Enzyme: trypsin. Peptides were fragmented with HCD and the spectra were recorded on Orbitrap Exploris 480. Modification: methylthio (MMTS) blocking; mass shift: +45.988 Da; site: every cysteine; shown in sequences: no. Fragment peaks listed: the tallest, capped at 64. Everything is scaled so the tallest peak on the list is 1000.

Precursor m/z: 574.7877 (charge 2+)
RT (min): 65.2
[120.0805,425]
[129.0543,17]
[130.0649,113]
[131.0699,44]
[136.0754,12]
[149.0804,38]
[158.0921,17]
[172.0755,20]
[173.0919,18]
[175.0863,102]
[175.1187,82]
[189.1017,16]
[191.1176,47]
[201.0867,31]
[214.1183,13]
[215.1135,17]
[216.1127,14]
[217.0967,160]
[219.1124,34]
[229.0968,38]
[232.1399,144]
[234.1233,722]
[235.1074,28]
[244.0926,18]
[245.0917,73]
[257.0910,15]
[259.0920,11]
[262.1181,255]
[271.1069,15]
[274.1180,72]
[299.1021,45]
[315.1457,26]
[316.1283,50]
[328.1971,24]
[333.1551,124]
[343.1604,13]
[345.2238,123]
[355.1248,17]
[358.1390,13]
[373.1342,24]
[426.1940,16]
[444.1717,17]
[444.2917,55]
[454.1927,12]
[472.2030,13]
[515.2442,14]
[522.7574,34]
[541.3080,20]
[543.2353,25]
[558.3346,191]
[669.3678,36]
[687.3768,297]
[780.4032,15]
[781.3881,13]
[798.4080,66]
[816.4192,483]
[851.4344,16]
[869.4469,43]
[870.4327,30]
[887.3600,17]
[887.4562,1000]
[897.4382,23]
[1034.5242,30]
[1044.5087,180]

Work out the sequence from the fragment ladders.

Given a precursor m/z of 574.7877 and a charge of 2+, the neutral mass equals 1147.561 Da.

The y ladder begins at 19.018 (water plus a proton) and is read from the C-terminus:
y1 175.1187: +156.1009 = R
y2 232.1399: +57.0212 = G
y3 345.2238: +113.0839 = L/I
y4 444.2917: +99.0679 = V
y5 558.3346: +114.0429 = N
y6 687.3768: +129.0422 = E
y7 816.4192: +129.0424 = E
y8 887.4562: +71.0370 = A
y9 1034.5242: +147.0680 = F
What remains between the final y ion and the whole peptide (MH+)? 114.04 = N

Reading from the N-terminal end, the b series starts at a proton (1.007):
b2 262.1181: +261.1108 = tentatively F + N, order unknown
b3 333.1551: +71.0370 = A

The spectrum is assigned to NFAEENVLGR, calculated mass 1147.562 Da. The mass differences alone cannot distinguish L from I.

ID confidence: 0.99
Peak annotations: immonium F 120.0805, y1-NH3 158.0921, internal-AE-CO 173.0919, y1 175.1187, internal-FA-CO 191.1176, internal-AE 201.0867, internal-NV 214.1183, y2-NH3 215.1135, internal-FA 219.1124, y2 232.1399, a2 234.1233, internal-EN 244.0926, b2-NH3 245.0917, internal-EE 259.0920, b2 262.1181, b3-H2O 315.1457, b3-NH3 316.1283, y3-NH3 328.1971, b3 333.1551, internal-ENV 343.1604, y3 345.2238, internal-EEN-H2O 355.1248, internal-EEN 373.1342, internal-AEEN 444.1717, y4 444.2917, internal-EENV 472.2030, y5-NH3 541.3080, y5 558.3346, y6-H2O 669.3678, y6 687.3768, y7-H2O 798.4080, y7 816.4192, y8-H2O 869.4469, y8-NH3 870.4327, y8 887.4562, y9 1034.5242